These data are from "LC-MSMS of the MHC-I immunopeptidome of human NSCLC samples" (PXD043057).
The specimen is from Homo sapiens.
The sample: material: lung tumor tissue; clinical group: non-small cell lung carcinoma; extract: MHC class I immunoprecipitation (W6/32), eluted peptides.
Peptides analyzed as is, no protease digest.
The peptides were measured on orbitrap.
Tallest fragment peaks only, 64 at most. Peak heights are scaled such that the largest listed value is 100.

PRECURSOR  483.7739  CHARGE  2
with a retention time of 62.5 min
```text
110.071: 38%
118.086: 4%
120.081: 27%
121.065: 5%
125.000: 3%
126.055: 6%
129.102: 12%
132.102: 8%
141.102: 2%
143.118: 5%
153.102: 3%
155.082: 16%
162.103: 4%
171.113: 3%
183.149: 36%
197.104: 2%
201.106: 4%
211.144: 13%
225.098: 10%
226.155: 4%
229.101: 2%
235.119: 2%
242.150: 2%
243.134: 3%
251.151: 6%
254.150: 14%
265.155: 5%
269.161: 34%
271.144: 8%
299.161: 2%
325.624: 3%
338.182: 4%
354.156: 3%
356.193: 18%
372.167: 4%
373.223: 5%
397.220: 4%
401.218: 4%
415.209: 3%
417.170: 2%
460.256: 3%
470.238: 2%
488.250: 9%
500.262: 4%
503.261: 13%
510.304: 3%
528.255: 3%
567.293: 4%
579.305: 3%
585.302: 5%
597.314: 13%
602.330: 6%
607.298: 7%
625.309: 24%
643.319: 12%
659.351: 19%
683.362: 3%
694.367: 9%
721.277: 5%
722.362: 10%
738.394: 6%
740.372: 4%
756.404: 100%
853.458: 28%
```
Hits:
* LPPGVFSHL	0.99
Monoisotopic mass: 965.5335 Da
Matched intensity: 71%
Bond coverage: 8 of 8
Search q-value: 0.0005
Protein match: Toll-like receptor 5 (TLR5, O60602)
Protein positions: 517-525
Neutral mass: 965.533 Da
Order not shown by the fragments: none
What each peak is:
```text
110.071: 38% imm. H
118.086: 4% unassigned
120.081: 27% imm. F
121.065: 5% unassigned
125.000: 3% unassigned
126.055: 6% unassigned
129.102: 12% unassigned
132.102: 8% y(1)
141.102: 2% unassigned
143.118: 5% unassigned
153.102: 3% unassigned
155.082: 16% PG internal
162.103: 4% unassigned
171.113: 3% unassigned
183.149: 36% a(2)
197.104: 2% SH-CO internal
201.106: 4% unassigned
211.144: 13% b(2)
225.098: 10% SH internal
226.155: 4% unassigned
229.101: 2% unassigned
235.119: 2% unassigned
242.150: 2% unassigned
243.134: 3% unassigned
251.151: 6% y(2)-H2O
254.150: 14% PGV internal
265.155: 5% unassigned
269.161: 34% y(2)
271.144: 8% unassigned
299.161: 2% unassigned
325.624: 3% unassigned
338.182: 4% y(3)-H2O
354.156: 3% FSH-H2O internal
356.193: 18% y(3)
372.167: 4% FSH internal
373.223: 5% unassigned
397.220: 4% unassigned
401.218: 4% PGVF internal
415.209: 3% unassigned
417.170: 2% unassigned
460.256: 3% unassigned
470.238: 2% unassigned
488.250: 9% PGVFS internal
500.262: 4% unassigned
503.261: 13% y(4)
510.304: 3% unassigned
528.255: 3% unassigned
567.293: 4% unassigned
579.305: 3% unassigned
585.302: 5% PPGVFS internal
597.314: 13% unassigned
602.330: 6% y(5)
607.298: 7% unassigned
625.309: 24% PGVFSH internal
643.319: 12% unassigned
659.351: 19% y(6)
683.362: 3% unassigned
694.367: 9% unassigned
721.277: 5% unassigned
722.362: 10% unassigned
738.394: 6% y(7)-H2O
740.372: 4% unassigned
756.404: 100% y(7)
853.458: 28% y(8)
```